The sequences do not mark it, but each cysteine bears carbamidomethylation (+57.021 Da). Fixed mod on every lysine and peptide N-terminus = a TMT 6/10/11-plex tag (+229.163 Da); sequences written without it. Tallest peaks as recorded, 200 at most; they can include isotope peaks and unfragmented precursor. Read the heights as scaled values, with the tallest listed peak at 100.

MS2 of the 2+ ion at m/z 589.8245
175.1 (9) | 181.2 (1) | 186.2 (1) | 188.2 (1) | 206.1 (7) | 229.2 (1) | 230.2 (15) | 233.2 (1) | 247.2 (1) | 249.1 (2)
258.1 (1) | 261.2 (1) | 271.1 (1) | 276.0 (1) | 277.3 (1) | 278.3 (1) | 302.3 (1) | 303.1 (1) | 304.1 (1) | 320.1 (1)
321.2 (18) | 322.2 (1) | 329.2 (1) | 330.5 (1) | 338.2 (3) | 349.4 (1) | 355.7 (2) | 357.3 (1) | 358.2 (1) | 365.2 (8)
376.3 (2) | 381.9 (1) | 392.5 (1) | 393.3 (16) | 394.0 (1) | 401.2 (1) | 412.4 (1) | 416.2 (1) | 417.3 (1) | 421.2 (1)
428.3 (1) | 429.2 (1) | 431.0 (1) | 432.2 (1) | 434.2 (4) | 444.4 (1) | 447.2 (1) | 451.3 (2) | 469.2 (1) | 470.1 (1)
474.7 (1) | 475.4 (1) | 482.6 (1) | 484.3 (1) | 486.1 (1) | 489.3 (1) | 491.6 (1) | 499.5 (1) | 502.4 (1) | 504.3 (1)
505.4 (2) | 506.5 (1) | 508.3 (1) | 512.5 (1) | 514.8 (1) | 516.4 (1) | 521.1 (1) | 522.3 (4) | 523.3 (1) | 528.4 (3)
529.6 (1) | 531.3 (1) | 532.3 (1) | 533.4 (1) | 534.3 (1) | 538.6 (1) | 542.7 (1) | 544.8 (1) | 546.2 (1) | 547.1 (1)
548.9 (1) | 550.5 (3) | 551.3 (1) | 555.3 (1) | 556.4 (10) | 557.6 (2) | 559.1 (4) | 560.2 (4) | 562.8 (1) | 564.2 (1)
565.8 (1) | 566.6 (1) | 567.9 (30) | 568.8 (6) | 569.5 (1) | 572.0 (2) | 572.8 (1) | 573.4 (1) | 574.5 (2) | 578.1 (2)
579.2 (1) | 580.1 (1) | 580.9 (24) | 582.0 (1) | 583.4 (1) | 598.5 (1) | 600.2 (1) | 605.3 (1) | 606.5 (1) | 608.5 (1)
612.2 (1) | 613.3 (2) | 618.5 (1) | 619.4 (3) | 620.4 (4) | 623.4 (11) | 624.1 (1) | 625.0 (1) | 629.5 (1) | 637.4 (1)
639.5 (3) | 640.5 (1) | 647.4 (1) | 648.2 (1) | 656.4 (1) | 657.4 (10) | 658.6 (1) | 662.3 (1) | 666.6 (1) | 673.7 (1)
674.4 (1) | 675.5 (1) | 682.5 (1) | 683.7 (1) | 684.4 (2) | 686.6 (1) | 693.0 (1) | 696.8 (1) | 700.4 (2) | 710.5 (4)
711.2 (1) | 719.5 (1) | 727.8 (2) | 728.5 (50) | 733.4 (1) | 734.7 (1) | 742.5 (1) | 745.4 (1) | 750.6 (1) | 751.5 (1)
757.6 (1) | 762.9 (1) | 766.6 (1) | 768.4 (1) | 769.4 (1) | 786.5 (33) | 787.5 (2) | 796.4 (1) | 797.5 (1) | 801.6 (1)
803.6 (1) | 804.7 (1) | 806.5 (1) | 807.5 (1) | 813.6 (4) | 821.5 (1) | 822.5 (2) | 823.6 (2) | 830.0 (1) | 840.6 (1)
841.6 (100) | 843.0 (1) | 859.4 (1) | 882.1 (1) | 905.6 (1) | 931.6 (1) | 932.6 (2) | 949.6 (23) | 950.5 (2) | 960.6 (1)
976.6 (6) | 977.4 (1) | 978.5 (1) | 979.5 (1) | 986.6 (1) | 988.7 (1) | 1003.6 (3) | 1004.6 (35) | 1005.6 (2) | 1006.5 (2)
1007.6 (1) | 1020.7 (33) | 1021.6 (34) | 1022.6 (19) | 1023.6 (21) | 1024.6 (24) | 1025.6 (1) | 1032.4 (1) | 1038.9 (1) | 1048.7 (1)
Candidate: YYTALYR - 99%
Chemical formula: C54[13C]4H84N11[15N]O14
Error: +0.8 ppm
Bonds covered: 6 of 6
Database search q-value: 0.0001
Taxon: Homo sapiens
Residues whose order the peaks leave open: none
Fragment matches: 175.1 = y1, 321.2 = y2-17, 338.2 = y2, 365.2 = a1, 393.3 = b1, 434.2 = y3-17, 451.3 = y3, 522.3 = y4, 523.3 = y4 isotope, 528.4 = a2, 556.4 = b2, 557.6 = b2 isotope, 580.9 = precursor-18^2, 623.4 = y5, 639.5 = b3-18, 640.5 = b3-18 isotope, 657.4 = b3, 658.6 = b3 isotope, 710.5 = b4-18, 728.5 = b4, 786.5 = y6, 787.5 = y6 isotope, 813.6 = a5, 841.6 = b5, 976.6 = a6, 1004.6 = b6, 1005.6 = b6 isotope

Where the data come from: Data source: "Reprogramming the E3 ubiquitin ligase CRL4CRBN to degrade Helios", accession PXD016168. This sample is of Homo sapiens origin. Conditions of this sample: run type: fraction series; strain: Jurkat; material: cells; health: T-cell acute lymphoblastic leukemia cell line; time: 4 hours; tmt channels: vehicle (DMSO) x3, ALV1 1 µM, ALV2 1 µM; fraction: 12. The enzyme used for digestion was trypsin. Instrument = Orbitrap Fusion Lumos; fragmentation = CID. MS2 resolution: low (0.5 m/z tolerance).